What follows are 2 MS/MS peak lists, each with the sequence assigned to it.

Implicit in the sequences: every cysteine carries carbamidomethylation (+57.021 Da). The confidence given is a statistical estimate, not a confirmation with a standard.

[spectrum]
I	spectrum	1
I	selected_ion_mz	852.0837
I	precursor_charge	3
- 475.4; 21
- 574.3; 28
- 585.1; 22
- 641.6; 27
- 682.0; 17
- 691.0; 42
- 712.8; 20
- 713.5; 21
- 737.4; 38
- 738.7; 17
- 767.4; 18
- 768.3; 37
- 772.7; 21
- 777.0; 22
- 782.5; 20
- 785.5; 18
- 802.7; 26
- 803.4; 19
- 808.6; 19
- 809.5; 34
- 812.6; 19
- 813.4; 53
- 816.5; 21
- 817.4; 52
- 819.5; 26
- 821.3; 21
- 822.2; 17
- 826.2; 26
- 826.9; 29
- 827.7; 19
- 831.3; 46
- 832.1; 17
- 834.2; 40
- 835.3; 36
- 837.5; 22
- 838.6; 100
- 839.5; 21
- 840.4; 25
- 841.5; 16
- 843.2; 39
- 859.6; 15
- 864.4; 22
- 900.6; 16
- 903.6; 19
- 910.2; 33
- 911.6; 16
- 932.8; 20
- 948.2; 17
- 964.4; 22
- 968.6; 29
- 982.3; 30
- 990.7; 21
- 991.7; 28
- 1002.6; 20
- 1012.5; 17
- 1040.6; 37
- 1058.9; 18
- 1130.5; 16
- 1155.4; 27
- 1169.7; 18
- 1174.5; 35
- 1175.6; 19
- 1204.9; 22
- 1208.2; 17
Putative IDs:
#1 IRPTVQEDGGDIVYM[Oxidation]GFEDGIVK, 90%
Formula: C112H176N28O38S
Interpreted peaks: 864.4 -> y8, 1174.5 -> y10, 808.6 -> y15(2+), 585.1 -> b11(2+), 641.6 -> b12(2+), 691.0 -> b13(2+), 772.7 -> b14(2+), 948.2 -> b17(2+), 1012.5 -> b18(2+), 1155.4 -> b21(2+), 1204.9 -> b22(2+), 1175.6 -> y10 M+1

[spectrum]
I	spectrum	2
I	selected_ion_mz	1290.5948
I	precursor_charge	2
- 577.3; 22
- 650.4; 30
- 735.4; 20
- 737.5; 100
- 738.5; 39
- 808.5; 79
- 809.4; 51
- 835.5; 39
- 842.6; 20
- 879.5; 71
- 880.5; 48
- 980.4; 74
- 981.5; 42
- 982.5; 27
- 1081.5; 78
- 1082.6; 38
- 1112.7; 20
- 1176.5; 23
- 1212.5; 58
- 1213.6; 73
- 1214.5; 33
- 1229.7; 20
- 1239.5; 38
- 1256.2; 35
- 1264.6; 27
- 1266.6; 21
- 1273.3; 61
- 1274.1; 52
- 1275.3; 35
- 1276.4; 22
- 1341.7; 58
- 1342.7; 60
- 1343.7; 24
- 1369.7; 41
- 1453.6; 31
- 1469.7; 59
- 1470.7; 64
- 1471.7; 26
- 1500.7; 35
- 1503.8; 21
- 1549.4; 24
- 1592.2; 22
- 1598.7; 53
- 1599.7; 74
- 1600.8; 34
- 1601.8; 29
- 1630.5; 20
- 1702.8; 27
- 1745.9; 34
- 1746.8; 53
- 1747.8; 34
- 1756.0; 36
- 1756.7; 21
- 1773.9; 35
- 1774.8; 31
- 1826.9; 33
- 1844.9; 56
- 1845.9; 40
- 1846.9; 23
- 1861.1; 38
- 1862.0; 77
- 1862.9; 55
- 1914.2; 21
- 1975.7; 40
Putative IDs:
#1 LCYVALDFEQEMTTAASSSSLEK, 90%
Formula: C110H174N26O41S2
Interpreted peaks: 650.4 -> y6, 737.5 -> y7, 808.5 -> y8, 879.5 -> y9, 980.4 -> y10, 1081.5 -> y11, 1212.5 -> y12, 1341.7 -> y13, 1469.7 -> y14, 735.4 -> y14(2+), 1598.7 -> y15, 1745.9 -> y16, 835.5 -> b7, 1239.5 -> b10, 738.5 -> y7 M+1, 809.4 -> y8 M+1, 880.5 -> y9 M+1, 981.5 -> y10 M+1, 1082.6 -> y11 M+1, 1342.7 -> y13 M+1, 1470.7 -> y14 M+1

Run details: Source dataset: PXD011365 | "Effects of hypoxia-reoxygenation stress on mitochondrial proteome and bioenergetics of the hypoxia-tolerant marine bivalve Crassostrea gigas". The analysed material came from Magallana gigas. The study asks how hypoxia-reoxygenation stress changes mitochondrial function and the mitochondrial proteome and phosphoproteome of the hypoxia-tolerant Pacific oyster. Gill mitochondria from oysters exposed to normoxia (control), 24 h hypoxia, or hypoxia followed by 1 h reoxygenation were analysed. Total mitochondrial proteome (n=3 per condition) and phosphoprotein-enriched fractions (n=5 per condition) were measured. Conditions of this sample: material: gill mitochondria; extract: phosphoprotein-enriched mitochondrial proteins. Protein cleavage by trypsin. Expect fragment mass errors of up to 0.5 m/z.